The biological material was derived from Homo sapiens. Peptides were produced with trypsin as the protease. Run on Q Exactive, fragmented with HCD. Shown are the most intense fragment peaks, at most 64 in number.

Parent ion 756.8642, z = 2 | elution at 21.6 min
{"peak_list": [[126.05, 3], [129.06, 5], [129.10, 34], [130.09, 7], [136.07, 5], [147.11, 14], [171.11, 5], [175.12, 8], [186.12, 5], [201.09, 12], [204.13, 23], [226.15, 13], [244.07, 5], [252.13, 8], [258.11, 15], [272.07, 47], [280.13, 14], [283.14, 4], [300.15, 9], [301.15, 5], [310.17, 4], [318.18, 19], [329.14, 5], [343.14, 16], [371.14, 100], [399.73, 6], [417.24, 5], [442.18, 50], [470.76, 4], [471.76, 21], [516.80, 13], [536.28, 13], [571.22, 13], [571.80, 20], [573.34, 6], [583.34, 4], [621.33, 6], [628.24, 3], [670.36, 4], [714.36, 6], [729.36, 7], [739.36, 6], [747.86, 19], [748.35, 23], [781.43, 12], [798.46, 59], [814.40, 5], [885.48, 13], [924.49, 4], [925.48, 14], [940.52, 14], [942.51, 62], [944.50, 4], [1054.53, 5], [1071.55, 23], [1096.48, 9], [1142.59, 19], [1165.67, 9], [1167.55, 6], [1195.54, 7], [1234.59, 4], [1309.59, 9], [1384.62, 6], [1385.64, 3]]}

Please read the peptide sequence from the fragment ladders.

Precursor at m/z 756.8642 and 2+, hence neutral mass 1511.714 Da.

y-ion ladder, read starting at the C-terminus, from H2O plus a proton (19.018):
y1 147.11: +128.09 = K
y2 204.13: +57.02 = G
y3 318.18: +114.05 = N
y4 417.24: +99.06 = V
y5 573.34: +156.10 = R
y7 798.46: +225.12 = a gap that could be P + Q
y8 885.48: +87.02 = S
y9 942.51: +57.03 = G
y10 1071.55: +129.04 = E
y11 1142.59: +71.04 = A
From the last y ion to the whole peptide (MH+): 370.13 = an unresolved gap

From a start of one proton (1.007), the b ions read from the N-terminal end:
b? 272.07: +271.06 = an unresolved gap
b? 371.14: +99.07 = V
b? 442.18: +71.04 = A
b? 571.22: +129.04 = E
b? 628.24: +57.02 = G
b? 1096.48: +468.24 = an unresolved gap
b? 1195.54: +99.06 = V
b? 1309.59: +114.05 = N
From the last b ion to the whole peptide (MH+, less water): 185.12 = a gap that could be G + K

Partial sequence: {271.06}VAEGS{225.12}RVNGK.

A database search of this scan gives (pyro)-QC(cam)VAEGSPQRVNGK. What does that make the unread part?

- (pyro)-QC(cam): calculated 271.063, observed 271.06
- PQ: calculated 225.111, observed 225.12
Peptide mass: 1511.715 Da (calculated).

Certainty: confident, 99%
Assignments:
ion	m/z
y1-H2O	129.10
y1-NH3	130.09
y1	147.11
int. VA	171.11
y2-H2O	186.12
int. AE	201.09
y2	204.13
a2	244.07
int. AEG	258.11
b2	272.07
int. VAE	300.15
y3-NH3	301.15
y3	318.18
a3	343.14
b3	371.14
y7++	399.73
y4	417.24
b4	442.18
y9++	471.76
y10++	536.28
b5	571.22
y11++	571.80
y5	573.34
y12++	621.33
b6	628.24
p-H2O++	747.86
p-NH3++	748.35
y7-NH3	781.43
y7	798.46
y8	885.48
y9-H2O	924.49
y9-NH3	925.48
y9	942.51
y10-NH3	1054.53
y10	1071.55
b10	1096.48
y11	1142.59
a11	1167.55
b11	1195.54
b12	1309.59